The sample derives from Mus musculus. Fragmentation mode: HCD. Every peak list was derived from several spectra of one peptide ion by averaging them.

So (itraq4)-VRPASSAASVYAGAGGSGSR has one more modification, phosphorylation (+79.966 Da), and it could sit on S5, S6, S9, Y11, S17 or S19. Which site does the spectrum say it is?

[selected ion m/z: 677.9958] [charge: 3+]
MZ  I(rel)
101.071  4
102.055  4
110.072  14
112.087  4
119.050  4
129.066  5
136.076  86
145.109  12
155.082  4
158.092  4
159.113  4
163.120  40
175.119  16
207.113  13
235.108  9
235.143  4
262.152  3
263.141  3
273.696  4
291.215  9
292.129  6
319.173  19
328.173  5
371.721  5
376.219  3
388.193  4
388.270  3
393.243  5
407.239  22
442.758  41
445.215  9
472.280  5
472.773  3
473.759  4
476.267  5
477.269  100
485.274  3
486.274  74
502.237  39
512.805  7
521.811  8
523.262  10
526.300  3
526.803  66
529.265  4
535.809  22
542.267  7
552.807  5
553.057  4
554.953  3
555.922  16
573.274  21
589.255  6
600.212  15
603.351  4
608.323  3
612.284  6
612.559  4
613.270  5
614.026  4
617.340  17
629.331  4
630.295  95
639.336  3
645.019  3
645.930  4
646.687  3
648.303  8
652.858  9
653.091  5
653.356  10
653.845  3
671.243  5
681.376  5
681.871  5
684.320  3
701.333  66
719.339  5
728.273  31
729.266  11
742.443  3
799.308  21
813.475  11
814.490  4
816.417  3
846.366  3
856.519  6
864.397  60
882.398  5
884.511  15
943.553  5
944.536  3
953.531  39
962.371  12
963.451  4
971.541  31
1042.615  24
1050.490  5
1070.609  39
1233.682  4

Fits S17, not S19: y2+ at 262.152 and y3+ at 319.173. Ion(s) b11++ at 617.340, y8+ at 728.273 and y9+ at 799.308: match for S17, no match for Y11. It is S17, and not S9, that fits b9++ at 486.274, b9+ at 971.541 and b10+ at 1070.609. The modification resides on S17; written in full, (itraq4)-VRPASSAASVYAGAGGS(ph)GSR.

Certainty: very high, 98%
Explained peaks:
ion	m/z
y1+	175.12
y2+	262.15
y3+	319.17
y6+	600.21
y8+	728.27
y9+	799.31
y10+	962.37
b6++	371.72
b7+	813.48
b7++	407.24
b8+	884.51
b8++	442.76
b9+	971.54
b9++	486.27
b10+	1070.61
b10++	535.81
b11+	1233.68
b11++	617.34
b12++	652.86
b13++	681.38
y1-NH3+	158.09
y4-H3PO4+	388.19
y5-H3PO4+	445.22
y6-H3PO4+	502.24
y7-H3PO4+	573.27
y8-H3PO4+	630.30
y9-H3PO4+	701.33
y10-H3PO4+	864.40
y12-H3PO4+	1050.49
y17-H3PO4++	719.34
b9-H2O+	953.53
b9-H2O++	477.27
b10-H2O++	526.80
a8+	856.52
a9+	943.55
a10+	1042.62
internal AG-CO	101.07
internal AG	129.07
internal YA-CO	207.11
internal YA	235.11
internal VY-CO	235.14
internal VY	263.14
internal YAG	292.13
imm(R-NH3)	112.09
imm(Y)	136.08
cleaved tag	145.11
b12++ 13C	653.36
b13++ 13C	681.87
y8+ 13C	729.27
b7+ 13C	814.49